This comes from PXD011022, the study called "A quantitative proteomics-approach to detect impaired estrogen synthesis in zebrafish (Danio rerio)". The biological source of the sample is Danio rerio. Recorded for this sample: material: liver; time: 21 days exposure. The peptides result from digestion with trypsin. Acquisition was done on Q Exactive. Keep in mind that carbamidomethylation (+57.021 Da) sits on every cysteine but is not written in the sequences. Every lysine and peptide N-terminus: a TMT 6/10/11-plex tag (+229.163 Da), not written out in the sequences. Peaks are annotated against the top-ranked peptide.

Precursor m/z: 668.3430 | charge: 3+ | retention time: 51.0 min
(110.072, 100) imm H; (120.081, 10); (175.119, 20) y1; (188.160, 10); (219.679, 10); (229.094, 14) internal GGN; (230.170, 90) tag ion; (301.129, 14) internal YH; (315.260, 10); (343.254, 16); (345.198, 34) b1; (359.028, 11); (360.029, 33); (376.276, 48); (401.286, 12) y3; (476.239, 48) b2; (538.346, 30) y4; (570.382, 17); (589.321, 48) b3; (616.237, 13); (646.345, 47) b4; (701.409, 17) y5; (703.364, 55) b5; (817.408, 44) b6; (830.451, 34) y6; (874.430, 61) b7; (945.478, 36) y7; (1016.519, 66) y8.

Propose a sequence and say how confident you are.
DMLGGNGIADEYHIIR - firm, 99%

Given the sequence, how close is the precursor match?
We calculate m/z 668.3454, so the error is -3.7 ppm.

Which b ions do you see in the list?
b1, b2, b3, b4, b5, b6 and b7.

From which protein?
Glutaryl-CoA dehydrogenase, mitochondrial (gcdha, Q6P3I8), residues 390 to 405; it is shared, with other genes numbering 1.